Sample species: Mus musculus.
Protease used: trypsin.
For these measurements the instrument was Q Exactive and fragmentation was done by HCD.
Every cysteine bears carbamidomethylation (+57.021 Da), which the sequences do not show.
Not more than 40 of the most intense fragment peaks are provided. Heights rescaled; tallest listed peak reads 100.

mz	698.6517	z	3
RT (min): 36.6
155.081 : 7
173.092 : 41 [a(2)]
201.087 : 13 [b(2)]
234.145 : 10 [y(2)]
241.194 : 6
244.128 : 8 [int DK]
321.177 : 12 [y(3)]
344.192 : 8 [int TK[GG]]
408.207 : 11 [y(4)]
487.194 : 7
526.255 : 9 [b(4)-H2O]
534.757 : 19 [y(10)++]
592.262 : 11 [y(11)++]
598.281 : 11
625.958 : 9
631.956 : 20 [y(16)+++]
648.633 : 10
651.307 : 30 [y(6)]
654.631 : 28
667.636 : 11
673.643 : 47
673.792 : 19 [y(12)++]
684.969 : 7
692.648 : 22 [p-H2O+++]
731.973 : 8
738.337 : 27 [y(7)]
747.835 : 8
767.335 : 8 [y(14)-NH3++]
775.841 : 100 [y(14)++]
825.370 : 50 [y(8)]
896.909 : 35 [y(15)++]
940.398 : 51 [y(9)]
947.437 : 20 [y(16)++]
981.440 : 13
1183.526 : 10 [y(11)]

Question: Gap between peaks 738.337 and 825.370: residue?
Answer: Peak-to-peak difference 87.033; matches serine (S), residue mass 87.032.

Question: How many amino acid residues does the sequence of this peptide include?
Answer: 18 amino acid residues.

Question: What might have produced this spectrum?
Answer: {"EATK[GG]GFYDKDSSGWSSSK": "99%"}